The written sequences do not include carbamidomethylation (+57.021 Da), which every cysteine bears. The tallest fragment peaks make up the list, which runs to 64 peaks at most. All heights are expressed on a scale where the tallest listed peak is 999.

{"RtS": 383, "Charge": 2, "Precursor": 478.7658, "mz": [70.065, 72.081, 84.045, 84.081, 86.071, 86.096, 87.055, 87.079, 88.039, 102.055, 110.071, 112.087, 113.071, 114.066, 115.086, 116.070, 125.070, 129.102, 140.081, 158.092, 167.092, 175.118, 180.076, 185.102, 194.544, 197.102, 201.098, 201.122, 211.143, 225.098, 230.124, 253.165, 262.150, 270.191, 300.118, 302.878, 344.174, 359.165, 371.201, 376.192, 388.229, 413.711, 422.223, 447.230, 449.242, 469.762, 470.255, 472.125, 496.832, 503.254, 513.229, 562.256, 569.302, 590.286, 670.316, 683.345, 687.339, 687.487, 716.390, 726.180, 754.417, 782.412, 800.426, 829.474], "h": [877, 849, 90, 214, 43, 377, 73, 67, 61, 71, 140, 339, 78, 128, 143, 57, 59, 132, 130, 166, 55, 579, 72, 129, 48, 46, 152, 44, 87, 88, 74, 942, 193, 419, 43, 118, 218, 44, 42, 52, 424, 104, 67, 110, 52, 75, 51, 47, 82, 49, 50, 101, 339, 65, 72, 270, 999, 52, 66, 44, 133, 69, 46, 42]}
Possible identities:
#1 LRPSDNVR - 99%
Modified residues: none; Formula: C39H69N15O13; Theoretical neutral mass: 955.5199 Da; Error: -3.0 ppm; Matched intensity: 71%; Bonds covered: 7 of 7; Protein: non-specific serine/threonine protein kinase (Obscn, J9JIB2); Organism: Mus musculus; Observed mass: 955.517 Da
Explained peaks: 687.339 (y6), 253.165 (b2-NH3), 70.065 (imm. P), 72.081 (imm. V), 175.118 (y1), 388.229 (y3), 270.191 (b2), 86.096 (imm. L/I), 112.087 (imm. R-NH3), 569.302 (b5), 683.345 (b6), 344.174 (y6++), 158.092 (y1-NH3), 754.417 (a7), 413.711 (y7-NH3++), 469.762 (prec-H2O++), 87.055 (imm. N), 670.316 (y6-NH3), 782.412 (b7), 422.223 (y7++), 590.286 (y5), 88.039 (imm. D), 470.255 (prec-NH3++), 513.229 (internal PSDNV), 503.254 (y4), 300.118 (internal PSD), 371.201 (y3-NH3)

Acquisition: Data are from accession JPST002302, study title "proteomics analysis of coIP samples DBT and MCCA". This sample is of Mus musculus origin. Sample conditions: genotype: wild type; treatment: anti-DBT antibody pull-down. For digestion, trypsin was used. Instrument: Q Exactive; fragmentation: HCD.